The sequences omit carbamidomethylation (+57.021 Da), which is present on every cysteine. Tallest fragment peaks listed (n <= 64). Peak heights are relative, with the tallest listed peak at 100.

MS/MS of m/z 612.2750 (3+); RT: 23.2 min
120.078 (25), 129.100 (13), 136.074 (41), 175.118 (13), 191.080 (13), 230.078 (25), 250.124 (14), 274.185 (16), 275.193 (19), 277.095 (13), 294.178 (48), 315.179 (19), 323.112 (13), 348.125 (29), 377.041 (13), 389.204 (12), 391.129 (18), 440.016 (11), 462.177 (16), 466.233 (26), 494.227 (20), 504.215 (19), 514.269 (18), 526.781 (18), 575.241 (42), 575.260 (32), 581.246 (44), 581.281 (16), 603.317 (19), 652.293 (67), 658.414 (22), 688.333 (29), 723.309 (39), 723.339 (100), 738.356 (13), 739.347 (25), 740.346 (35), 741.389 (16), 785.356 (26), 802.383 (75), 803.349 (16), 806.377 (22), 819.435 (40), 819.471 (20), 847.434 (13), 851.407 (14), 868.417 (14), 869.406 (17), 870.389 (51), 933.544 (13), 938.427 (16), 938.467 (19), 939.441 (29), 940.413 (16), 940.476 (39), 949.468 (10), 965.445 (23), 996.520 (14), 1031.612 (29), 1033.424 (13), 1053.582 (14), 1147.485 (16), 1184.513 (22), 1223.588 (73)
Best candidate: LNM[+15.9949]EAINYM[+15.9949]AADGDFK - 0.99
Explained intensity: 38%
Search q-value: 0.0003
Protein match: Galectin-1 (Lgals1, P16045)
Protein positions: 113-128
Precursor neutral mass: 1833.803 Da
Matched peaks:
m/z 136.074: imm. Y
m/z 294.178: y2
m/z 348.125: int M[+15.9949]EA
m/z 391.129: int NM[+15.9949]E
m/z 466.233: y4
m/z 504.215: b4
m/z 575.241: b5
m/z 581.246: y5
m/z 652.293: y6
m/z 688.333: b6
m/z 723.339: y7
m/z 785.356: b7-NH3
m/z 802.383: b7
m/z 965.445: b8
m/z 1033.424: y9
m/z 1147.485: y10

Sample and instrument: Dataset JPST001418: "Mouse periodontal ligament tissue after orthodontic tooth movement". The sample originates from Mus musculus. Experimental condition: strain: C57BL/6J; material: periodontal ligament, mesial side (compression); treatment: orthodontic tooth movement (Ni-Ti coil spring, 25 gf); time: 14 days. For digestion, trypsin was used. Instrument of acquisition: TripleTOF 5600.